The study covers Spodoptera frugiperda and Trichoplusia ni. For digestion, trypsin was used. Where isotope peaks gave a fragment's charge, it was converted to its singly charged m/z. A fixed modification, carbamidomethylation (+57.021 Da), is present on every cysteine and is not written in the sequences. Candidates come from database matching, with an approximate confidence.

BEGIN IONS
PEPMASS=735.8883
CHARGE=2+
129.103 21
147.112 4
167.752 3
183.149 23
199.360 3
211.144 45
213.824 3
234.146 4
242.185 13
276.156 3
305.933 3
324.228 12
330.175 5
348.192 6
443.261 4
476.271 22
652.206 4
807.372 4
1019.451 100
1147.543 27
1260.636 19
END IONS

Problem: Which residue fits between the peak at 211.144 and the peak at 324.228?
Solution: Gap: 113.084 | Match: leucine or isoleucine (L/I) | Residue mass: 113.084

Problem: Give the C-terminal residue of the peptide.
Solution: That is lysine (K).

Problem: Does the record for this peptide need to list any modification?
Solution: None to report.

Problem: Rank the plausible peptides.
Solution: PIIKPDDLEESSK
Conf.: 99%

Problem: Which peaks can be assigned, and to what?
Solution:
129.103: y1-H2O
147.112: y1
183.149: a2
211.144: b2
234.146: y2
242.185: int. IK
324.228: b3
807.372: y7
1019.451: y9
1147.543: y10
1260.636: y11

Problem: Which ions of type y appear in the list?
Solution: y1, y2, y7, y9, y10 and y11.

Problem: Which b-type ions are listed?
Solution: b2 and b3.